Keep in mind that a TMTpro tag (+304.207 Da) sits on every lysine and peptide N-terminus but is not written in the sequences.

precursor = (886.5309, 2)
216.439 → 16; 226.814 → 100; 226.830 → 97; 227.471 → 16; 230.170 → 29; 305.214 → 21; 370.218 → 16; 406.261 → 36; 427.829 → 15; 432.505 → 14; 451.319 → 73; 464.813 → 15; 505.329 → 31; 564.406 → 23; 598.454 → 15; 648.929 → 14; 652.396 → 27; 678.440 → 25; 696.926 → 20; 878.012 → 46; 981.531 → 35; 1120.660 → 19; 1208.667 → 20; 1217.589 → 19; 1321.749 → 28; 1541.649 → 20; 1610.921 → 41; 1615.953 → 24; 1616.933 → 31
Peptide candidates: {"TVFSQNLNLK": "99%"}
Modifications: only the fixed ones
Elemental formula: C68[13C]14H136N16[15N]4O22
Monoisotopic mass: 1771.0489 Da
Precursor mass error: -0.9 ppm
Matched intensity: 43%
Protein: Uncharacterized protein (Bd3879, Q6MGP5)
Protein positions: 344-353
Stretches of unproven order: S4-N6
Peak assignments: intact tag 305.214; b1 406.261; y1 451.319; b2 505.329; y2 564.406; b3 652.396; y3 678.440; precursor-NH3^2+ 878.012; b6 981.531; y7 1120.660; b8 1208.667; b9 1321.749

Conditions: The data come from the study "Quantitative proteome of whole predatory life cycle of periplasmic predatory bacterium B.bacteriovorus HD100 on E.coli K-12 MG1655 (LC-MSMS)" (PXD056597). Species sampled: Bdellovibrio bacteriovorus HD100. The proteins were cleaved with trypsin. The measurements were made on Orbitrap Fusion Lumos.